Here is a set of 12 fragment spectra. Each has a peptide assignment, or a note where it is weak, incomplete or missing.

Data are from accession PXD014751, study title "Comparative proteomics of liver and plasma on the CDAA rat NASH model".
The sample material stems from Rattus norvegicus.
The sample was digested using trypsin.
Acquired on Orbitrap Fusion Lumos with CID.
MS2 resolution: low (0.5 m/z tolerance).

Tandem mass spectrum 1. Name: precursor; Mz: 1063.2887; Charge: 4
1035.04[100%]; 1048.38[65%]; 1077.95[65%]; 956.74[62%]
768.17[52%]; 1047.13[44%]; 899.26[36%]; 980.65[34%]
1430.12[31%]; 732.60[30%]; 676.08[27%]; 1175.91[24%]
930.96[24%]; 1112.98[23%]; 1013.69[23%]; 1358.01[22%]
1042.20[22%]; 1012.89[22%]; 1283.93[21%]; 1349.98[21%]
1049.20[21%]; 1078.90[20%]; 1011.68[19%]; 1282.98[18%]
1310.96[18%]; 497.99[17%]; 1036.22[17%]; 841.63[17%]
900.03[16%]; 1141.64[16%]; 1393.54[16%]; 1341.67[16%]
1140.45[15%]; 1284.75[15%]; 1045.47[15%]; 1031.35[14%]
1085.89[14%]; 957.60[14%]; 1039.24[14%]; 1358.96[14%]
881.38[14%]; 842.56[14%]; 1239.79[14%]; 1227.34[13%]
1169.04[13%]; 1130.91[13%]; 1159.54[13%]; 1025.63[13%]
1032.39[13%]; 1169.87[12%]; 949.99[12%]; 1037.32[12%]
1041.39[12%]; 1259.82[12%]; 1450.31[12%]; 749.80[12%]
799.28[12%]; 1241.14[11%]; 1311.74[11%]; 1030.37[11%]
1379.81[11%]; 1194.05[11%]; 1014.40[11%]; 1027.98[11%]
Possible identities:
1. (tmt)-YK(tmt)EDNIELAFDDLEPVTDDSVAAVDQASHQSLVR at M+2 [fairly confident]
Chemical formula: C179[13C]8H293N45[15N]2O65
Theoretical neutral mass: 4247.1276 Da
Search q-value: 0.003
Assignments: y9 = 1025.63 | y10 = 1140.45 | y11 = 1239.79 | y18++ = 949.99 | y20++ = 1048.38 | y21++ = 1112.98 | y22++ = 1169.04 | y25++ = 1358.01 | y26++ = 1393.54 | b4++ = 497.99 | b7++ = 676.08 | b8++ = 732.60 | b9++ = 768.17 | b10++ = 841.63 | b12++ = 956.74 | b14++ = 1077.95 | b16++ = 1175.91 | b11++ or y17++ = 899.26 | b18++ or y24++ = 1283.93

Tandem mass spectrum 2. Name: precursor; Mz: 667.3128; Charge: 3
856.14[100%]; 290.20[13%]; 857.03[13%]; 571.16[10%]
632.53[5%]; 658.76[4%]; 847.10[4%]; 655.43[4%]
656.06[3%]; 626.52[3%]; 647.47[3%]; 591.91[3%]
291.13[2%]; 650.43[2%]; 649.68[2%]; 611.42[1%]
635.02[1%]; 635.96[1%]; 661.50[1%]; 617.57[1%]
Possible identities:
1. (tmt)-SM(ox)GSQEDDSGNK(tmt)PSS [tentative]
Assignments: y3 = 290.20 | y4 = 647.47 | b9++ = 591.91 | b12++ = 856.14 | b12-H2O++ = 847.10

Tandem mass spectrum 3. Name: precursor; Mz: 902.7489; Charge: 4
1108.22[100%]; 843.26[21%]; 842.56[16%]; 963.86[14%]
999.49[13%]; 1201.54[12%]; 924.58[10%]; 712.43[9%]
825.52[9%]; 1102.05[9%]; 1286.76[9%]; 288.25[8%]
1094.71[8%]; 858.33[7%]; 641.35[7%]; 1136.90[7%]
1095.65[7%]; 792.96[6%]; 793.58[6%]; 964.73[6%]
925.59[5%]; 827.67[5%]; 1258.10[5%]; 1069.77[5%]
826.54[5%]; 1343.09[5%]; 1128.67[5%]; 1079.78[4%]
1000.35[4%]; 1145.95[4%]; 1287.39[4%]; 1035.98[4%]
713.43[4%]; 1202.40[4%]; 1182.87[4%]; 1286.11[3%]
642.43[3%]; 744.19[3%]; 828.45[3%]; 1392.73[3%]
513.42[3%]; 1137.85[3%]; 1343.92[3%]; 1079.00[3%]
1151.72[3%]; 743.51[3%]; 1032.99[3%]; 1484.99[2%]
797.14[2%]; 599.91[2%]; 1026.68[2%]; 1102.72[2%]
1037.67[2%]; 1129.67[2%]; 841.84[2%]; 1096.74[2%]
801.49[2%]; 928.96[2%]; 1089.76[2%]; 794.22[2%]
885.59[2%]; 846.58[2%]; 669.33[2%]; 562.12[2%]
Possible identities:
1. (tmt)-IVAPSGSTADK(tmt)VVIEAC(cam)DELGIVLAHTDLR [confident]
Chemical formula: C152[13C]8H269N39[15N]2O50S
Theoretical neutral mass: 3606.9697 Da
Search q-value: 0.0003
Peptide ends: one end was not made by the enzyme
Assignments: y2 = 288.25 | y5 = 641.35 | y6 = 712.43 | y7 = 825.52 | y8 = 924.58 | y9 = 1037.67 | y10 = 1094.71 | b3 = 513.42 | b10 = 1128.67 | b11++ = 743.51 | b15++ = 963.86 | b16++ = 999.49 | b18++ = 1136.90 | b19++ = 1201.54 | y5 isotope = 642.43 | y6 isotope = 713.43 | y7 isotope = 826.54 | y8 isotope = 925.59 | y10 isotope = 1095.65 | b10 isotope = 1129.67

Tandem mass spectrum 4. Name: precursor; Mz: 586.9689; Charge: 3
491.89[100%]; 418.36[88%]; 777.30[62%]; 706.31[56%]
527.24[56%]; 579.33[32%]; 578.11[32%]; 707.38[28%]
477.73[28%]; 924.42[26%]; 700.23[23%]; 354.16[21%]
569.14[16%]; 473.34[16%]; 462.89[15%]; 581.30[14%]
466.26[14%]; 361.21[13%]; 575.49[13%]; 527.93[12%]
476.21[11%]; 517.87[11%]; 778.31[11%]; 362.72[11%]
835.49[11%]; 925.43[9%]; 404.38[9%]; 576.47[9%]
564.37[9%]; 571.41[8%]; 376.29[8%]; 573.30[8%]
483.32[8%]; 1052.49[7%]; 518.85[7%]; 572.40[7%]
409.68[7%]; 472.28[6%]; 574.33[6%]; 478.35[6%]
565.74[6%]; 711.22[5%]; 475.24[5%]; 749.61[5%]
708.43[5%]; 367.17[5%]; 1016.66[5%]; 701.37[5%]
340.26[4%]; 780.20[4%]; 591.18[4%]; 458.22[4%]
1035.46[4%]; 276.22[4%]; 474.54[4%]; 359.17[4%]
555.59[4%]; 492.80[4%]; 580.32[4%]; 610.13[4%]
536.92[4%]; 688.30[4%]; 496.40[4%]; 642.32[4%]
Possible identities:
1. (tmt)-HVLQQFADN(deam)DVSR [confident]
Chemical formula: C73[13C]4H120N21[15N]O25
Theoretical neutral mass: 1757.8900 Da
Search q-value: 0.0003
Assignments: y3 = 361.21 | y4 = 476.21 | y5 = 591.18 | y6 = 706.31 | y7 = 777.30 | y8 = 924.42 | y8++ = 462.89 | y9 = 1052.49 | b1 = 367.17 | b2 = 466.26 | b3 = 579.33 | b5 = 835.49 | b5++ = 418.36 | b6++ = 491.89 | b9++ = 642.32 | b10++ = 700.23 | y4-H2O = 458.22 | y5-H2O = 573.30 | y9-H2O++ = 517.87 | precursor-H2O+++ = 581.30 | b3 isotope = 580.32 | y7 isotope = 778.31 | y8 isotope = 925.43

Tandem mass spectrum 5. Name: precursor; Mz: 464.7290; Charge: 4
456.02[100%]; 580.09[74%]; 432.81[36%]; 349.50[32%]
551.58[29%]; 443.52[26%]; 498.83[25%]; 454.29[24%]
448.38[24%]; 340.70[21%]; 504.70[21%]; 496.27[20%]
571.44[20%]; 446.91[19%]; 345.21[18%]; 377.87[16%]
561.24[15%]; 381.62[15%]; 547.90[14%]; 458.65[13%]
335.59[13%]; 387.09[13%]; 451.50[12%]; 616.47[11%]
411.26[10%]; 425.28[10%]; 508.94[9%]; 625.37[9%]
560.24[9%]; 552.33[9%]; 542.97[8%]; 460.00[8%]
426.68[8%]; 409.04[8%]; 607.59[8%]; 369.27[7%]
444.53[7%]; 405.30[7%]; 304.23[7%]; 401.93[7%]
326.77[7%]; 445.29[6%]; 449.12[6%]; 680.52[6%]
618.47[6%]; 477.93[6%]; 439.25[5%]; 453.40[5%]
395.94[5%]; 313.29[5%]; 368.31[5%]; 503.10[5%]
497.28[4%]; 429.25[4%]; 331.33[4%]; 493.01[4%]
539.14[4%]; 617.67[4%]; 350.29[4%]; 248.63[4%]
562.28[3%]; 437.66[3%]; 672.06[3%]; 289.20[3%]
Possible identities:
1. (tmt)-DTNHGPQN(deam)HEAHLR [leaning]
2. (tmt)-DTN(deam)HGPQNHEAHLR [doubtful]
These differ only in where the modification sits.
Assignments (best match): y3 = 425.28 | y4 = 496.27 | y5 = 625.37 | y7++ = 439.25 | y10++ = 580.09 | y11+++ = 432.81 | b1 = 345.21 | b3 = 560.24 | b4++ = 349.50 | b5++ = 377.87 | b8++ = 547.90 | b9++ = 616.47 | y4 isotope = 497.28

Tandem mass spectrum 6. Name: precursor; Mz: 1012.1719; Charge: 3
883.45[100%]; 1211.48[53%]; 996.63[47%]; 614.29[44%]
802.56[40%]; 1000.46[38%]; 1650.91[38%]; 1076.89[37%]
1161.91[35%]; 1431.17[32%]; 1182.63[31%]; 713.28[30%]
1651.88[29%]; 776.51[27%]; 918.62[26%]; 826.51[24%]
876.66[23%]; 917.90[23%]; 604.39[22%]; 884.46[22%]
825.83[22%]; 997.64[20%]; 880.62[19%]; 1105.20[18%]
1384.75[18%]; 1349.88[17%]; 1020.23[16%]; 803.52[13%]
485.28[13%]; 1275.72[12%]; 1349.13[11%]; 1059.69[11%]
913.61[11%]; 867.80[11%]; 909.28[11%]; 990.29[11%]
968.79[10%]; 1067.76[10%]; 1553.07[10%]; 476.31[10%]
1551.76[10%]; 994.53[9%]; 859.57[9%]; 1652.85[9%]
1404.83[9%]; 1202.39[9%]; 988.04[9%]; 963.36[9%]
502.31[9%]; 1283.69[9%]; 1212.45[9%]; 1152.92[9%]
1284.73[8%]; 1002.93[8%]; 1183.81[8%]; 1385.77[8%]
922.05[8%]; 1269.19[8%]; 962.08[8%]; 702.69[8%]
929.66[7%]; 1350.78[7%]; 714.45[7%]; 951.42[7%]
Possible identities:
1. (tmt)-VFQPTPC(cam)SEEFVTTN(deam)ALGLVEFYR [confident]
Chemical formula: C136[13C]4H209N30[15N]O42S
Theoretical neutral mass: 3033.4997 Da
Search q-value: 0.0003
Assignments: y3 = 485.28 | y4 = 614.29 | y5 = 713.28 | y6 = 826.51 | y7 = 883.45 | y8 = 996.63 | y10 = 1182.63 | y11 = 1283.69 | y12 = 1384.75 | y15++ = 880.62 | b2 = 476.31 | b3 = 604.39 | b5 = 802.56 | b10 = 1404.83 | b11 = 1551.76 | b11++ = 776.51 | b12 = 1650.91 | b12++ = 825.83 | b13++ = 876.66 | b16++ = 1020.23 | b17++ = 1076.89 | b18++ = 1105.20 | b19++ = 1161.91 | b20++ = 1211.48 | b22++ = 1349.13 | b23++ = 1431.17 | b20-H2O++ = 1202.39 | b7 or y18-H2O++ = 1059.69 | y9 or b17-H2O++ = 1067.76 | b9 or b21++ = 1275.72 | y5 isotope = 714.45 | b5 isotope = 803.52 | y7 isotope = 884.46 | y8 isotope = 997.64 | y10 isotope = 1183.81 | y11 isotope = 1284.73 | y12 isotope = 1385.77 | b12 isotope = 1651.88

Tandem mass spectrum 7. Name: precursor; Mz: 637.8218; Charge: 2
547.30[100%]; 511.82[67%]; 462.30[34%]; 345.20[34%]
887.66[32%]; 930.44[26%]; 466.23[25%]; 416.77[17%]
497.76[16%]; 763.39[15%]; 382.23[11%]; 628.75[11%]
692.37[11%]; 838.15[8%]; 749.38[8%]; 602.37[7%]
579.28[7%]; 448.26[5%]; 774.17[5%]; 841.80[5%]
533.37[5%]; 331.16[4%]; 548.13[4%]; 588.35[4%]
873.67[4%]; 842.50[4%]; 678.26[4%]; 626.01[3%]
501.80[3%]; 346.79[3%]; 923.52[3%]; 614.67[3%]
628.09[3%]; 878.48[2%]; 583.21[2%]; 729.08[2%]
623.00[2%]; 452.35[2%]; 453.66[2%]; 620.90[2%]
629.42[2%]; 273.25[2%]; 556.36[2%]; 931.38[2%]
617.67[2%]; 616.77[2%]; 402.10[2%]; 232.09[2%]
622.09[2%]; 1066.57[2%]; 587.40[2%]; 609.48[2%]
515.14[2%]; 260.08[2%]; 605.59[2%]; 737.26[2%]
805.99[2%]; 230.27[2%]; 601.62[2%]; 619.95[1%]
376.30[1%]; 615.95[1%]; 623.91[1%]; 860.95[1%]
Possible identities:
1. (tmt)-DPHLAC(cam)VAY [confident]
Chemical formula: C54[13C]4H88N13[15N]O16S
Theoretical neutral mass: 1273.6328 Da
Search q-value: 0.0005
Peptide ends: one end was not made by the enzyme
Assignments: y5 = 583.21 | y8 = 930.44 | b1 = 345.20 | b3 = 579.28 | b4 = 692.37 | b5 = 763.39 | b5++ = 382.23 | b6 = 923.52 | b6++ = 462.30 | b7++ = 511.82 | b8++ = 547.30 | y6-H2O = 678.26 | precursor-H2O++ = 628.75 | y8 isotope = 931.38

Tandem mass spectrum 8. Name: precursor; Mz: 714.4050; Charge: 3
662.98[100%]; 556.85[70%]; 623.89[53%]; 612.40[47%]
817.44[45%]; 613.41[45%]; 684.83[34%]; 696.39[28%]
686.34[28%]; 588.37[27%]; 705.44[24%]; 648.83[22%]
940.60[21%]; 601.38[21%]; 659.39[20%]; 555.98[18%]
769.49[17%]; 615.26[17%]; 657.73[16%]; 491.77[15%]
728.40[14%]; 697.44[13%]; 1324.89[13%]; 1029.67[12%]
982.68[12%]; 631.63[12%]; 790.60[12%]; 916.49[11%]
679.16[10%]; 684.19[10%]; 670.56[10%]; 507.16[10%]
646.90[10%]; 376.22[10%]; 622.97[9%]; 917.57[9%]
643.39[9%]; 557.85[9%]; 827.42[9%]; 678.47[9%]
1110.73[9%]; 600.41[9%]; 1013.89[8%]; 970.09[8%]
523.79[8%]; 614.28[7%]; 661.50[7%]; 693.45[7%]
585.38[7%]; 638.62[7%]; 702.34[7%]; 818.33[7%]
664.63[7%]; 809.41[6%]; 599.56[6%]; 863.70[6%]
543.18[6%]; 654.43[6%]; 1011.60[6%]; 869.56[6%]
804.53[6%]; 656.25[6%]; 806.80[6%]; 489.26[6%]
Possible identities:
1. (tmt)-GTVLLADNVIVPGTPDFLA [fairly confident]
Chemical formula: C96[13C]4H162N21[15N]O29
Theoretical neutral mass: 2140.1983 Da
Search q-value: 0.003
Peptide ends: one end was not made by the enzyme
Assignments: y8 = 817.44 | y9 = 916.49 | y10 = 1029.67 | b4 = 600.41 | b9++ = 556.85 | b11 = 1324.89 | b11++ = 662.98 | b14++ = 790.60 | b17++ = 970.09 | y10-H2O = 1011.60 | y8 isotope = 818.33

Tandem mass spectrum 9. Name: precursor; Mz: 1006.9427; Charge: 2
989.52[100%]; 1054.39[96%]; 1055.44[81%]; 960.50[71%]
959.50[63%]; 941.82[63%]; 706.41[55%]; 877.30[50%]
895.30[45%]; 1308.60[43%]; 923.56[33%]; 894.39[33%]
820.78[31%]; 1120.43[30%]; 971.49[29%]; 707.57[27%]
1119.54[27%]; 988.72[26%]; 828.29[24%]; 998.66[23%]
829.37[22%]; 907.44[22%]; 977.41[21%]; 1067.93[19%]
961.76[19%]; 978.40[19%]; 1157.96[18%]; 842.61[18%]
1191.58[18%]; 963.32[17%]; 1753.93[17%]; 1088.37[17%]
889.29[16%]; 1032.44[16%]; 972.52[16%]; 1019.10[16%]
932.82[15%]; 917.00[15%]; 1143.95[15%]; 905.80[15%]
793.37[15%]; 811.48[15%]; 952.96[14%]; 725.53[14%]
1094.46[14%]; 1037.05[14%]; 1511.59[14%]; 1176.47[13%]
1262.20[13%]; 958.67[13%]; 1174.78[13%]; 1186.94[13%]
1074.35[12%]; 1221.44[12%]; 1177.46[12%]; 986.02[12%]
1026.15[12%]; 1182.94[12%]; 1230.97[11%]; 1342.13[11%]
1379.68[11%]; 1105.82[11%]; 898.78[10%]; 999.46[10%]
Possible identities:
1. (tmt)-EEFASTC(cam)PDDEEIEL [leaning]
Assignments: y8 = 959.50 | y9 = 1119.54 | b4 = 706.41 | b5 = 793.37 | b6 = 894.39 | b7 = 1054.39 | b4 isotope = 707.57 | b7 isotope = 1055.44

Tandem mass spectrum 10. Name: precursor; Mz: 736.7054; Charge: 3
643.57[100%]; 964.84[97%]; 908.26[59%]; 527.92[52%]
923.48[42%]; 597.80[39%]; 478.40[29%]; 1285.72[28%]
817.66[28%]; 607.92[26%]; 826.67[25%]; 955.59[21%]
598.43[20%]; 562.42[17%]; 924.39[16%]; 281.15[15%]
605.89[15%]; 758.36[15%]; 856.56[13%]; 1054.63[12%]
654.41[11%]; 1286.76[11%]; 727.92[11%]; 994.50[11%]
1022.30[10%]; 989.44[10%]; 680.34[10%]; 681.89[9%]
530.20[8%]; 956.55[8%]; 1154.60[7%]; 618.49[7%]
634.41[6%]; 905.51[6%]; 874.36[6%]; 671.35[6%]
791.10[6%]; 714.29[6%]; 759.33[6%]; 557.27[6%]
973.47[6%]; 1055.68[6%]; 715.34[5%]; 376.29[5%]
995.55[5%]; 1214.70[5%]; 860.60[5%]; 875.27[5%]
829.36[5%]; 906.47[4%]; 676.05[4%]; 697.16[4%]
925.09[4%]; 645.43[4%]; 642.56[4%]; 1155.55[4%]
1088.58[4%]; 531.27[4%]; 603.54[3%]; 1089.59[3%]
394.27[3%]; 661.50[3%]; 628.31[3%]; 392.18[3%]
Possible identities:
1. (tmt)-LPADTEVVC(cam)APPTAYIDF [confident]
Chemical formula: C98[13C]4H155N20[15N]O31S
Theoretical neutral mass: 2207.1023 Da
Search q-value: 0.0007
Peptide ends: one end was not made by the enzyme
Assignments: y2 = 281.15 | y3 = 394.27 | y4 = 557.27 | y5 = 628.31 | y8 = 923.48 | y9 = 994.50 | y10 = 1154.60 | b6 = 856.56 | b7 = 955.59 | b7++ = 478.40 | b8 = 1054.63 | b8++ = 527.92 | b9 = 1214.70 | b9++ = 607.92 | b10 = 1285.72 | b10++ = 643.57 | b13++ = 791.10 | b14++ = 826.67 | b15++ = 908.26 | b16++ = 964.84 | b17++ = 1022.30 | y3-H2O = 376.29 | y8-H2O = 905.51 | b10-H2O++ = 634.41 | b14-H2O++ = 817.66 | a4 = 598.43 | y8-H2O isotope = 906.47 | y8 isotope = 924.39 | b7 isotope = 956.55 | y9 isotope = 995.55 | b8 isotope = 1055.68 | y10 isotope = 1155.55 | b10 isotope = 1286.76

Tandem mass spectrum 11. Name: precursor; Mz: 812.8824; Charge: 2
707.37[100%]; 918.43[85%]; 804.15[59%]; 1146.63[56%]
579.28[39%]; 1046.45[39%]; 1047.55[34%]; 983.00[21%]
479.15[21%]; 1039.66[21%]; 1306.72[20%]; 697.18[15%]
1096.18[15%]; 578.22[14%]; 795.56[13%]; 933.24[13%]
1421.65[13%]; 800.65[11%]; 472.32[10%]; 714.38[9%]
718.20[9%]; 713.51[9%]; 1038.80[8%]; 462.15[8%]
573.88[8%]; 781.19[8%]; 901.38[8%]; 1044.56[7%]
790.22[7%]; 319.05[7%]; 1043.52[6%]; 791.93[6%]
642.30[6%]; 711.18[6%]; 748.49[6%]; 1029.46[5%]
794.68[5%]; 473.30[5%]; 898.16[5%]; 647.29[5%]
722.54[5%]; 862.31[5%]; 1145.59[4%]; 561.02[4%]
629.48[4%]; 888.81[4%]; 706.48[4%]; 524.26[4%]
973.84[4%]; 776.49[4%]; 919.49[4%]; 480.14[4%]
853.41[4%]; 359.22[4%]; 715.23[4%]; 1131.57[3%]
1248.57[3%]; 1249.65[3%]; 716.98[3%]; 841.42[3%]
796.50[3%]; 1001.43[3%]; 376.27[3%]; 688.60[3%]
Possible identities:
1. (tmt)-SYVQPNEVC(cam)NW [confident]
Chemical formula: C69[13C]4H106N17[15N]O22S
Theoretical neutral mass: 1623.7554 Da
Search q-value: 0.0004
Peptide ends: one end was not made by the enzyme
Assignments: y2 = 319.05 | y3 = 479.15 | y4 = 578.22 | y7 = 918.43 | y8 = 1046.45 | y9 = 1145.59 | b3 = 579.28 | b8 = 1146.63 | b9 = 1306.72 | y3-NH3 = 462.15 | a5 = 776.49 | b4 or y5 = 707.37 | precursor-H2O++ = 804.15 | y7 isotope = 919.49

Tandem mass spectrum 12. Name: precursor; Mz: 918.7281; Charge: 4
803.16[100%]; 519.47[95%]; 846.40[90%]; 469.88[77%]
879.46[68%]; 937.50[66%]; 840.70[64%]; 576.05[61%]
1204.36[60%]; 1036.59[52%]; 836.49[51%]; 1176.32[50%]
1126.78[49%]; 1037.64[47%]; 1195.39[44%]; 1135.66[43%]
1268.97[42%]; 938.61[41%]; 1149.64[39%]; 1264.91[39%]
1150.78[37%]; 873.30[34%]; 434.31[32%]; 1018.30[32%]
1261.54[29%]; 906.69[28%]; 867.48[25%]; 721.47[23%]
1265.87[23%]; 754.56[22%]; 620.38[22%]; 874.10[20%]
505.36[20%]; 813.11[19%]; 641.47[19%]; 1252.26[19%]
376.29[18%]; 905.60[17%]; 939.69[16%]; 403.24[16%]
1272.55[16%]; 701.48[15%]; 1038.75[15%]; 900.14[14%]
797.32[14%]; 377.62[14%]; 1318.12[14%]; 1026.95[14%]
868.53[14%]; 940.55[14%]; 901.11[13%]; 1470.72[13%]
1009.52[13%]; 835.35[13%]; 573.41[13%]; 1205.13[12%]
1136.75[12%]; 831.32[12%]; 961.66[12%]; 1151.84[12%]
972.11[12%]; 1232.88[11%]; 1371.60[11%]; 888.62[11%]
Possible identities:
1. (tmt)-GLQLILAVLNPETNEDEEDNVVVTDTDEK(tmt) at M+1 [confident]
Chemical formula: C152[13C]8H262N36[15N]2O59
Theoretical neutral mass: 3669.8878 Da
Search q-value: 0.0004
Assignments: y1 = 376.29 | y2 = 505.36 | y3 = 620.38 | y4 = 721.47 | y5 = 836.49 | y6 = 937.50 | y7 = 1036.59 | y8 = 1135.66 | y19++ = 1204.36 | y20++ = 1261.54 | b4 = 641.47 | b5 = 754.56 | b6 = 867.48 | b10 = 1264.91 | b21++ = 1268.97 | y20-H2O++ = 1252.26 | b6 isotope = 868.53 | y8 isotope = 1136.75 | b10 isotope = 1265.87